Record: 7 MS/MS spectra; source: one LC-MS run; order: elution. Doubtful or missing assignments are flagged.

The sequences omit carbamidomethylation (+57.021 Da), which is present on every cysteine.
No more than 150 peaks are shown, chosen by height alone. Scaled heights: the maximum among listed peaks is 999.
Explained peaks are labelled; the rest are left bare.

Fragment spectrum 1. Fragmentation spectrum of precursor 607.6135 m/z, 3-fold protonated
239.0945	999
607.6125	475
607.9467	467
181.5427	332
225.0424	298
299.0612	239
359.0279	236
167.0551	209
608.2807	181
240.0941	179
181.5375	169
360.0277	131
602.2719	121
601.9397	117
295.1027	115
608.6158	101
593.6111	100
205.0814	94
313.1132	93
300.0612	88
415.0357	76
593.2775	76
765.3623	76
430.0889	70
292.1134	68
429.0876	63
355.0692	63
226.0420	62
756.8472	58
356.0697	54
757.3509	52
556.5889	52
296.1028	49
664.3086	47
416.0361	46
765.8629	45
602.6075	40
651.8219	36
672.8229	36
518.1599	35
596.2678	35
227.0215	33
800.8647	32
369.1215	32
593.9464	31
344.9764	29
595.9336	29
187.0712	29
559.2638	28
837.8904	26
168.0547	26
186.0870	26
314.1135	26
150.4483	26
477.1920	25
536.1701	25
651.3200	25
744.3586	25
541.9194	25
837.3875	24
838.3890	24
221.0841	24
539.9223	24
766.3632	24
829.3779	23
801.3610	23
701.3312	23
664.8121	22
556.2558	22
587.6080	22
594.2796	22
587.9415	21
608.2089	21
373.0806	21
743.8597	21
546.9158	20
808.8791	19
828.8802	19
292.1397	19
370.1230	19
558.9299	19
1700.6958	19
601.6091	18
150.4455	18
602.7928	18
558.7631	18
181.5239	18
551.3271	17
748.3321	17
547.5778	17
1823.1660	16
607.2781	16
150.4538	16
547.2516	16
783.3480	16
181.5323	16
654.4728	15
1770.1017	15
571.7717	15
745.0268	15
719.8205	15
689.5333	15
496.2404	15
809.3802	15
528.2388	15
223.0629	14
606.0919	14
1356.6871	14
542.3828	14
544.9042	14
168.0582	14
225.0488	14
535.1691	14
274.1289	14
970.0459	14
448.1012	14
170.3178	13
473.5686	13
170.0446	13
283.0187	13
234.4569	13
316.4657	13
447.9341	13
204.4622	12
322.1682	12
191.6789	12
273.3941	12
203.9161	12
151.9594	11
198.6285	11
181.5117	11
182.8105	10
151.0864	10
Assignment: no confident match

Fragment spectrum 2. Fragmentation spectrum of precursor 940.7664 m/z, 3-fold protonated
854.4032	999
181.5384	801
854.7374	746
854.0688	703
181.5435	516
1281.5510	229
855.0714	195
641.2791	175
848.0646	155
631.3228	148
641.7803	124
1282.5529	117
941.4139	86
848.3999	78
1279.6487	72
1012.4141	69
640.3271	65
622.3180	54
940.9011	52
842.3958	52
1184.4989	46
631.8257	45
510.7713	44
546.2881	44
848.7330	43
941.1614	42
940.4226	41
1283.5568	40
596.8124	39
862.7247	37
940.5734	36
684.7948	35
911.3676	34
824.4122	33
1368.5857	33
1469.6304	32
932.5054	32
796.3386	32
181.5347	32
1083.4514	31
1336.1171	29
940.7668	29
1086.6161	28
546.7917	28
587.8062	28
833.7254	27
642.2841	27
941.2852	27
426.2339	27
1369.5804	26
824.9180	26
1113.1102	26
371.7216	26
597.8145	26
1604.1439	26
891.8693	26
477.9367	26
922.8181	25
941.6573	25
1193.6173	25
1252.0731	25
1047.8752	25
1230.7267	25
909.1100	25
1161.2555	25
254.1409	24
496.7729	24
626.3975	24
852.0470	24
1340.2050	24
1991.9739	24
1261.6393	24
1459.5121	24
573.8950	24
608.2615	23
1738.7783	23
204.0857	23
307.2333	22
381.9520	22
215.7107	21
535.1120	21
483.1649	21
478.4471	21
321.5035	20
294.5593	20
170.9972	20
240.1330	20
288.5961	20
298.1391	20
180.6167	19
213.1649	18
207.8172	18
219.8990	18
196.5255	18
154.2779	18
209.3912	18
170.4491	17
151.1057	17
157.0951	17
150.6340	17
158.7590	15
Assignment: unidentified

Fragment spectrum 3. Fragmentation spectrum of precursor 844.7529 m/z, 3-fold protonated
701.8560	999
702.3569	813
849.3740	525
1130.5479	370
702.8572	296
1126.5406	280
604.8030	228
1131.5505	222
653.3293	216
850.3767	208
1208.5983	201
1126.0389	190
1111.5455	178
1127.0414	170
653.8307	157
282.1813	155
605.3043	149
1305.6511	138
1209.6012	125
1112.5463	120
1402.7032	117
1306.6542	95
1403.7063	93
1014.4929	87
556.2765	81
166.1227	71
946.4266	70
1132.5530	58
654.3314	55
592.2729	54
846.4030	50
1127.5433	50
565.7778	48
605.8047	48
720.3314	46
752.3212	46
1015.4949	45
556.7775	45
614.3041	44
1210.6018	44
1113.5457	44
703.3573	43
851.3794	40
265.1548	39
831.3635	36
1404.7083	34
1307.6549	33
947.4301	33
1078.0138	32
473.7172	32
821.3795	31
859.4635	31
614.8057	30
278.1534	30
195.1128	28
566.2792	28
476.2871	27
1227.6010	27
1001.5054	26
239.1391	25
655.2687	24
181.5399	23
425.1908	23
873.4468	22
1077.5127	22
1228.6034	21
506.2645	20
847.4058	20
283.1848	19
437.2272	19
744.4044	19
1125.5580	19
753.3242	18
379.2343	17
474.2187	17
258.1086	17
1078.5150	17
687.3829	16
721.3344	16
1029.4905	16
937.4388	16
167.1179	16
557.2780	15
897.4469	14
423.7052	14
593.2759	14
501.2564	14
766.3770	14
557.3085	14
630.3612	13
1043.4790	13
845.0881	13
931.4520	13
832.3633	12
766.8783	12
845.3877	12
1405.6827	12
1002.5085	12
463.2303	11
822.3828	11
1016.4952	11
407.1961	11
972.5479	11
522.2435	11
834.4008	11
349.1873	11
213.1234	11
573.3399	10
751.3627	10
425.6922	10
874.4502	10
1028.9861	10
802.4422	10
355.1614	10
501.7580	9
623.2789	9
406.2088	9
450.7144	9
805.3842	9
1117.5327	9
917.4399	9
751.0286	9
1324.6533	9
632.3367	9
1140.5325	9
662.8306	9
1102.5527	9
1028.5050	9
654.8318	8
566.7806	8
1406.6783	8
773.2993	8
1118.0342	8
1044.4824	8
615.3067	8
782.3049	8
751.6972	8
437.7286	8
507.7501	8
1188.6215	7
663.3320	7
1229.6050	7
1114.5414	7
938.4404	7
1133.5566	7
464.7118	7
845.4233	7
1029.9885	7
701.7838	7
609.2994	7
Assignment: unidentified

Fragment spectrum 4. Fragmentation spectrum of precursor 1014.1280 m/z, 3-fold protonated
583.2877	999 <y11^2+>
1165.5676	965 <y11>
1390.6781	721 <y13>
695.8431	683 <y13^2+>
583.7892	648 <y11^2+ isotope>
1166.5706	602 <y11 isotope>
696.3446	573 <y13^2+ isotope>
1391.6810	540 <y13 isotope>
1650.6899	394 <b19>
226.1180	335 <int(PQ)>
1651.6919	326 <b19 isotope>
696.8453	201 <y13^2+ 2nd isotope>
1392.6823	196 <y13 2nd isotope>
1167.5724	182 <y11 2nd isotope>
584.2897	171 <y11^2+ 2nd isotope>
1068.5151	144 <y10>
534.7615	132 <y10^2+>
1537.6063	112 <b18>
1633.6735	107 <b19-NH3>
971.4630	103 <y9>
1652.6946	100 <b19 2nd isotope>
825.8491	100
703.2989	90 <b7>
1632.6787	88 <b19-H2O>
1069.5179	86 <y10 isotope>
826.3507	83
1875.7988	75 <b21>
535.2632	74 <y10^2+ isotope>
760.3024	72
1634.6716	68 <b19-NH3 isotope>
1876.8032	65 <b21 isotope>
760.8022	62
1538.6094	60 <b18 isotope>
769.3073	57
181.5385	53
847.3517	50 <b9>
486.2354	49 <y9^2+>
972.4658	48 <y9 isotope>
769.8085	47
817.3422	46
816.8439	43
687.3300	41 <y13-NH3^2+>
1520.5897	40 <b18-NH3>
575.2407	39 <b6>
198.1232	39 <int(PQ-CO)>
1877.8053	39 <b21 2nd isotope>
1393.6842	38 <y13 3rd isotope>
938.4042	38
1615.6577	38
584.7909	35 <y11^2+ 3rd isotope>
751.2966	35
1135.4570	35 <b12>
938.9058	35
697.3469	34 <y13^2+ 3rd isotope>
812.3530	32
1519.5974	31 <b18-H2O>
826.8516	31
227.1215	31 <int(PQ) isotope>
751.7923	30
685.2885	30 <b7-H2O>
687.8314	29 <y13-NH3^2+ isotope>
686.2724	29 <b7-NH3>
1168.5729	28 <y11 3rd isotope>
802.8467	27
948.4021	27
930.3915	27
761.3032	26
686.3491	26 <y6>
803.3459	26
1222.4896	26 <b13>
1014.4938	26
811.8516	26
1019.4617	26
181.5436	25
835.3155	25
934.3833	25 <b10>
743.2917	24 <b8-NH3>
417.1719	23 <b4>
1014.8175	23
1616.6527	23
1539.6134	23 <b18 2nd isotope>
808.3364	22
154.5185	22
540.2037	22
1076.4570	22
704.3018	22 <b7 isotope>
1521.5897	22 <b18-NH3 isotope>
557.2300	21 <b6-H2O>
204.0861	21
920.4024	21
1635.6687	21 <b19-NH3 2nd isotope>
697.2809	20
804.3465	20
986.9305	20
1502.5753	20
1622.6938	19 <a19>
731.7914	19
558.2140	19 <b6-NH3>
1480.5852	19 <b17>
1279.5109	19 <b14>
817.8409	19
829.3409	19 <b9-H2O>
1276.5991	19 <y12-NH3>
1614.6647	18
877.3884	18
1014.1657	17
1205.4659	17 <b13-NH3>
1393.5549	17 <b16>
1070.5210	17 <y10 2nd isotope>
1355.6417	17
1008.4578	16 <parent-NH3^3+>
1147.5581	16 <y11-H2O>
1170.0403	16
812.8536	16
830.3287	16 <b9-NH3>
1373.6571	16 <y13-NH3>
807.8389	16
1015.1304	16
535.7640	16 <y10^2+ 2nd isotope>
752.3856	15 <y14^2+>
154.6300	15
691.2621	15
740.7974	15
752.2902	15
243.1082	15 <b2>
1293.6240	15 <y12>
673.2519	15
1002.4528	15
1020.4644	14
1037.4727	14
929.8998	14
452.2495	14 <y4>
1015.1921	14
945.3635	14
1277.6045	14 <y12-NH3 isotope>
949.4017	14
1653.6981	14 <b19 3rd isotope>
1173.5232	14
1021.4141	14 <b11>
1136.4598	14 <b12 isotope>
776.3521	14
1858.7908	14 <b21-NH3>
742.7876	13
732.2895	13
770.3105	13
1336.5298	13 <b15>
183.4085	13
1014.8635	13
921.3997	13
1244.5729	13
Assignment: QNSSSAQGSSSNSGGGSGIPQPPPGMSFYAAK
Chance of being right: 99%
Other contenders: none in contention
Calculated mass: 3039.3628 Da; Precursor mass error: -0.2 ppm; Bonds covered: 21 of 31

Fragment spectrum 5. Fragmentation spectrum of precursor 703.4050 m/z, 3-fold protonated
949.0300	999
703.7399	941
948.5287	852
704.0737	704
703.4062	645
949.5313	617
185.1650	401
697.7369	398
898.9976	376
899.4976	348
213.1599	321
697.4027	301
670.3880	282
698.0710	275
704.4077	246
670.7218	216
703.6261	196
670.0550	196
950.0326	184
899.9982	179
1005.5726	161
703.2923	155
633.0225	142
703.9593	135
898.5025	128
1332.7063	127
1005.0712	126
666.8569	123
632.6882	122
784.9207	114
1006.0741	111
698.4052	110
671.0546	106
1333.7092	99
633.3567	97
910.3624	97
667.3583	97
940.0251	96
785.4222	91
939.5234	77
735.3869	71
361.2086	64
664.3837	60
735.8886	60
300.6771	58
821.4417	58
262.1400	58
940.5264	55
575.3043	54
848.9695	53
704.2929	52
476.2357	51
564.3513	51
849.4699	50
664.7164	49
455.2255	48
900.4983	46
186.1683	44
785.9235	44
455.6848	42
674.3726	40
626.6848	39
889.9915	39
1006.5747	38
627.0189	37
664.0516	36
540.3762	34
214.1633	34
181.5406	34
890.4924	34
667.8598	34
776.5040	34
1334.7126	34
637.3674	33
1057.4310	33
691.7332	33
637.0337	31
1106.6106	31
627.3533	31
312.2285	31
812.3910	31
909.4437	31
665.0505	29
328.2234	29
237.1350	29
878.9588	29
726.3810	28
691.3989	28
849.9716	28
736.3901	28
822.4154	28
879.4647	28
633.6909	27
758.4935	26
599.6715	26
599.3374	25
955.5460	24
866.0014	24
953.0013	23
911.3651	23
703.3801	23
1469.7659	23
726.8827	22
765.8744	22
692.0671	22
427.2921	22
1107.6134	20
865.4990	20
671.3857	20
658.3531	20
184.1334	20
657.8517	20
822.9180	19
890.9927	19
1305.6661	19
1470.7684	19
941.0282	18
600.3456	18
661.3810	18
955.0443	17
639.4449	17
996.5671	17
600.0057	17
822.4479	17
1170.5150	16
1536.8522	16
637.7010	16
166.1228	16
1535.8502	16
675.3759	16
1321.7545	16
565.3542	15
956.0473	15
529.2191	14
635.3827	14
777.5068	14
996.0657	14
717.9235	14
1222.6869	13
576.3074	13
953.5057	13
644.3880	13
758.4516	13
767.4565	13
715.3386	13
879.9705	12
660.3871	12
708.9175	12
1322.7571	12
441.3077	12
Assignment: unidentified

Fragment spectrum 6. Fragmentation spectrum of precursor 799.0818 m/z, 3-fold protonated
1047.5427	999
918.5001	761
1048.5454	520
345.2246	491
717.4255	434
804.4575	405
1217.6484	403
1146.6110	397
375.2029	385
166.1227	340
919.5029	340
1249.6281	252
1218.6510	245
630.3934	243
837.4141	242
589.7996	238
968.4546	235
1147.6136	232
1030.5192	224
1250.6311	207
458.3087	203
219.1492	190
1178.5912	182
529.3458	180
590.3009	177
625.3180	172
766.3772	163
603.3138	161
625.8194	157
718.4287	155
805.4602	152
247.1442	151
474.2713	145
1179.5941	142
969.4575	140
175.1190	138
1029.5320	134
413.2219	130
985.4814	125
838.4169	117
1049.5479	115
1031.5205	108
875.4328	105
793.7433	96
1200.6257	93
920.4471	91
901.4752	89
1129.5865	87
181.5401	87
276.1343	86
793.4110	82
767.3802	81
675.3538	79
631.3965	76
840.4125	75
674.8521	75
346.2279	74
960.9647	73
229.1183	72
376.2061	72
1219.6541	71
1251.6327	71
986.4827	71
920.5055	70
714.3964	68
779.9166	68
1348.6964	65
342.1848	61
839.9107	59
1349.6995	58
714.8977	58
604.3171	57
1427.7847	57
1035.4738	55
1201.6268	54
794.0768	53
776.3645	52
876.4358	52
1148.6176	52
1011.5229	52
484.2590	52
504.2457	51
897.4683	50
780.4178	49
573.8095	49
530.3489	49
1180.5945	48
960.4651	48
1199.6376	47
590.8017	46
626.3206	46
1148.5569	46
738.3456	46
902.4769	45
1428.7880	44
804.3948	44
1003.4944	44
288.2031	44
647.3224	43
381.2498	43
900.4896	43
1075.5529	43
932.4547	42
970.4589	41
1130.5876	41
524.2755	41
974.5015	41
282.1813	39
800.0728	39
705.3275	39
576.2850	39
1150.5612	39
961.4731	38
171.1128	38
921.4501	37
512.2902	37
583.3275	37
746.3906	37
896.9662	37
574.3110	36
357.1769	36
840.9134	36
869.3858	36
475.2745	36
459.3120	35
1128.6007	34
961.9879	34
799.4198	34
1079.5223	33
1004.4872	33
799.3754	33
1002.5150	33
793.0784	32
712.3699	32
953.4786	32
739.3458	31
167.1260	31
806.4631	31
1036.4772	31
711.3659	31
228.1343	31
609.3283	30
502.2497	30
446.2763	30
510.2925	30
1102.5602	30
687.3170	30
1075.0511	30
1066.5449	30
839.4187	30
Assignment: no peptide assigned

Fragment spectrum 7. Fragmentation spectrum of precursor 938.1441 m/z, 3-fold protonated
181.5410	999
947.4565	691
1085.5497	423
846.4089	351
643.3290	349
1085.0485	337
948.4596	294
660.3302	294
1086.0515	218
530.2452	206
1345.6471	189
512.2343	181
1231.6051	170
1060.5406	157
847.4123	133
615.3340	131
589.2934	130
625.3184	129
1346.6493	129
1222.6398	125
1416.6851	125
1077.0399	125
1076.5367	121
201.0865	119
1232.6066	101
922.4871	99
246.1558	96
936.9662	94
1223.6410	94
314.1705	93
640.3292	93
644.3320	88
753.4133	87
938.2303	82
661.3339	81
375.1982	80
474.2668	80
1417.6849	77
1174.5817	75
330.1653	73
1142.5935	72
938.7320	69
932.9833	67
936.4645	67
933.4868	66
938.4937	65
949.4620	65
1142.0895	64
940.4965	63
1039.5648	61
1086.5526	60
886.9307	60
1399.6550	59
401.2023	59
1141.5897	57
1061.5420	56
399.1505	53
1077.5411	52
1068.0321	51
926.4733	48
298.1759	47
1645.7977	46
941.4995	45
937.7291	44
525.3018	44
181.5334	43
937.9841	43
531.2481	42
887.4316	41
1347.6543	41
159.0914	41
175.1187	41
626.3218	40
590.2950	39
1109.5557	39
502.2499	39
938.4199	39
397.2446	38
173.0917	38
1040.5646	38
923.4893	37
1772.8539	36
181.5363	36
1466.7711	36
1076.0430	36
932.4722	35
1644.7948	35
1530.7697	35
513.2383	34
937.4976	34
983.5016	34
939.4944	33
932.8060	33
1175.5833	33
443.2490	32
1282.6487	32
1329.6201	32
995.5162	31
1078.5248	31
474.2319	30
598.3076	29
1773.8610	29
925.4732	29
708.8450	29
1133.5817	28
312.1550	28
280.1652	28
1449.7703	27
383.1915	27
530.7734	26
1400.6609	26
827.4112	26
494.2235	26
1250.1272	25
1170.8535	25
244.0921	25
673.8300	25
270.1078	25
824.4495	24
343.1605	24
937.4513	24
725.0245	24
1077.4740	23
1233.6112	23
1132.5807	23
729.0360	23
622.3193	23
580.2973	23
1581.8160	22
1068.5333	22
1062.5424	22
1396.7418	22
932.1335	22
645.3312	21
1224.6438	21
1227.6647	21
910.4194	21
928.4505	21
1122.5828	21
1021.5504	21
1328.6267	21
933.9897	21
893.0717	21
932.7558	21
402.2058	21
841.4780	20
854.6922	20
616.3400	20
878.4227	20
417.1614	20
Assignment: no confident match

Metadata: Organism of origin: Homo sapiens. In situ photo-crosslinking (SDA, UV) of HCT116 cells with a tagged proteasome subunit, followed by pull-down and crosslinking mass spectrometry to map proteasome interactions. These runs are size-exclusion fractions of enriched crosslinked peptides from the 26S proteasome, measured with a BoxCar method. The sample: treatment: in situ SDA crosslinking with UV; fraction: SEC fraction 6. The protease here was trypsin. MS used: Orbitrap Eclipse.